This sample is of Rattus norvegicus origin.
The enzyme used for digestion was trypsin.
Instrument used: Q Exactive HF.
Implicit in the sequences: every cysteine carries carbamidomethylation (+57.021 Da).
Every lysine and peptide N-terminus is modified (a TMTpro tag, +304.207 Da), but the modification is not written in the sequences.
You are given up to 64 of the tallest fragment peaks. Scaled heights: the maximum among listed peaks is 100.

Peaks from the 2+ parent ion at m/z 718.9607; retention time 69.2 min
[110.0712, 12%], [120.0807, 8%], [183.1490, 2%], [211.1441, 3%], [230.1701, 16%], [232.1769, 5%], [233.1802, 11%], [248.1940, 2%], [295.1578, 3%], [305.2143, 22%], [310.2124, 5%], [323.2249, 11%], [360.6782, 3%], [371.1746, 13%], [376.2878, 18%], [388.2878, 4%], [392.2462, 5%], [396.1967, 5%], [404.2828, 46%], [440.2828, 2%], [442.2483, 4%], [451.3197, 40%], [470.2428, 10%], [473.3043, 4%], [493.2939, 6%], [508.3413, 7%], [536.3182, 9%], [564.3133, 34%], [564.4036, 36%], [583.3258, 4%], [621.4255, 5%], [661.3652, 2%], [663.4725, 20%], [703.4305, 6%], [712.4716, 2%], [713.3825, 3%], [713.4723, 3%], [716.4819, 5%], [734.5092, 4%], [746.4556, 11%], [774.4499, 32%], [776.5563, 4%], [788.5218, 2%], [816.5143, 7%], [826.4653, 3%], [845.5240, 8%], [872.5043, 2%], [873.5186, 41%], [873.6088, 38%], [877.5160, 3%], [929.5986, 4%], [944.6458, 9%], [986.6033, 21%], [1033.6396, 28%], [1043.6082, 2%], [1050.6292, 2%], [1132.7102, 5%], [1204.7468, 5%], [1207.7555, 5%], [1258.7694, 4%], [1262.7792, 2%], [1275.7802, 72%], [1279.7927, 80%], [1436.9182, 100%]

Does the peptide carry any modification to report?
The answer is no.

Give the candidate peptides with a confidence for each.
VCPLVIK
Chance of being right: 99%

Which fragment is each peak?
internal PL-CO = 183.1490, internal PL = 211.1441, tag ion = 305.2143, internal PLV = 310.2124, internal CPL = 371.1746, a1 = 376.2878, b1 = 404.2828, y1 = 451.3197, internal CPLV = 470.2428, a2 = 536.3182, b2 = 564.3133, y2 = 564.4036, b3 = 661.3652, y3 = 663.4725, a4 = 746.4556, b4 = 774.4499, y4 = 776.5563, a5 = 845.5240, b5 = 873.5186, y5 = 873.6088, b6 = 986.6033, y6 = 1033.6396, prec = 1436.9182

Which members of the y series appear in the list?
y1, y2, y3, y4, y5 and y6.